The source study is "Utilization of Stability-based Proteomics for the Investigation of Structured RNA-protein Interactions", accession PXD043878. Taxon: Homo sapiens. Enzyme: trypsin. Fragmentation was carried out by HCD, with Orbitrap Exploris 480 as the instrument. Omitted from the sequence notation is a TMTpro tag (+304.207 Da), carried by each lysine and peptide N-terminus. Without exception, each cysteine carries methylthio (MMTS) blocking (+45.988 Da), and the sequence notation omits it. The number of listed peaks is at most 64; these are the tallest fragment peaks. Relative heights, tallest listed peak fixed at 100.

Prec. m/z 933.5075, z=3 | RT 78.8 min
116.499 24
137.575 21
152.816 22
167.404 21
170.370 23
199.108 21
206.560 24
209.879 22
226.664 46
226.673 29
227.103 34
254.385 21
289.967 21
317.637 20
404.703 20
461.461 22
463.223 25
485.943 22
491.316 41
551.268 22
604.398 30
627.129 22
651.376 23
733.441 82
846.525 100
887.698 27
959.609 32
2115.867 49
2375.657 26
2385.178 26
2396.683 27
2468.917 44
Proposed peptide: SVLELIPELNEKEEAYNSL
Est. probability: 90%
PTMs: only the fixed ones
Theoretical neutral mass: 2797.5246 Da
Mass error: -8.6 ppm
Share of listed intensity explained: 29%
Backbone bonds with an ion: 5 of 18
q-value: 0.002
Taxon: Homo sapiens
Termini: one end was not made by the enzyme
Order not shown by the fragments: S1-V2, P7-L19
Ion assignments:
116.499 24 n/a
137.575 21 n/a
152.816 22 n/a
167.404 21 n/a
170.370 23 n/a
199.108 21 n/a
206.560 24 n/a
209.879 22 n/a
226.664 46 n/a
226.673 29 n/a
227.103 34 n/a
254.385 21 n/a
289.967 21 n/a
317.637 20 n/a
404.703 20 n/a
461.461 22 n/a
463.223 25 n/a
485.943 22 n/a
491.316 41 b2
551.268 22 n/a
604.398 30 b3
627.129 22 n/a
651.376 23 n/a
733.441 82 b4
846.525 100 b5
887.698 27 n/a
959.609 32 b6
2115.867 49 n/a
2375.657 26 n/a
2385.178 26 n/a
2396.683 27 n/a
2468.917 44 n/a